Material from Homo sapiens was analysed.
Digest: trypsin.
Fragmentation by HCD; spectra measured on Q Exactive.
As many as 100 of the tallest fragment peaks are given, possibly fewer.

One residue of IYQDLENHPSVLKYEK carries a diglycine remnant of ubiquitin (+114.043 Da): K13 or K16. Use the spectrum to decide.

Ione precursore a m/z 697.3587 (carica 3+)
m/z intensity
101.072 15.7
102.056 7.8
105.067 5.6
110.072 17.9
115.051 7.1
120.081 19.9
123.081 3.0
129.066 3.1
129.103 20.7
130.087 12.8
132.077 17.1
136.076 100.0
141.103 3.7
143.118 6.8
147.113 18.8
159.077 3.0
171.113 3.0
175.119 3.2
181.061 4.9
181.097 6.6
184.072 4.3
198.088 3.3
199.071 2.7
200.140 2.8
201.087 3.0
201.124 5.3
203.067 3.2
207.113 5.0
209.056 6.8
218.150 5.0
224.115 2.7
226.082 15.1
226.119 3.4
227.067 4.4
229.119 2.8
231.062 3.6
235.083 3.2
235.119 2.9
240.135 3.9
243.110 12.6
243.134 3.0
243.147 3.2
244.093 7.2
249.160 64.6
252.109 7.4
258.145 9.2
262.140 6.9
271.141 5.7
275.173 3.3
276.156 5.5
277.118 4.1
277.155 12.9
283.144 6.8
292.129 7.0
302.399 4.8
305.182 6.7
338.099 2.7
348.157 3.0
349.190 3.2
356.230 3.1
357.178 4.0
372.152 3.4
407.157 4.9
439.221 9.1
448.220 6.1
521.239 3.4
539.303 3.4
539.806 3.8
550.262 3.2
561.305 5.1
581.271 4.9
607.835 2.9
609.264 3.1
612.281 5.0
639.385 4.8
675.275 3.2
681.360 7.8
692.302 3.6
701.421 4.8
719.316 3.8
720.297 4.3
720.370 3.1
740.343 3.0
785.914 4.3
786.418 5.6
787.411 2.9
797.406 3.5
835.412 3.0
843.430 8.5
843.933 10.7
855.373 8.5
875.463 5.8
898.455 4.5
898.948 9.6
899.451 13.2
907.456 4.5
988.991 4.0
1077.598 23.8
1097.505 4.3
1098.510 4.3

Agreement with y1 at 147.113, y2 at 276.156 and y3 at 439.221 is found for K13 but not for K16. The peptide is IYQDLENHPSVLK[+114.0429]YEK; the site is K13.

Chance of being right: 99%
Fragment matches:
* 101.07 = imm(Q)
* 102.06 = imm(E)
* 110.07 = imm(H)
* 129.10 = y1-H2O
* 130.09 = y1-NH3
* 136.08 = imm(Y)
* 147.11 = y1
* 201.12 = DL-CO internal
* 224.12 = NH-CO internal
* 229.12 = DL internal
* 235.12 = HP internal
* 243.13 = LE internal
* 244.09 = QD internal
* 249.16 = a2
* 252.11 = NH internal
* 258.15 = y2-H2O
* 276.16 = y2
* 277.16 = b2
* 292.13 = YQ internal
* 356.23 = LK[+114.0429] internal
* 357.18 = QDL internal
* 407.16 = YQD internal
* 439.22 = y3
* 539.30 = y8++
* 539.81 = y8++ iso1
* 607.84 = y9++
* 639.39 = PSVLK[+114.0429] internal
* 681.36 = y4
* 720.37 = y11-H2O++
* 785.91 = y12++
* 786.42 = y12++ iso1
* 843.43 = y13++
* 843.93 = y13++ iso1
* 898.46 = y14-H2O++
* 898.95 = b14-H2O++
* 899.45 = b14-NH3++
* 907.46 = y14++
* 988.99 = y15++
* 1077.60 = y8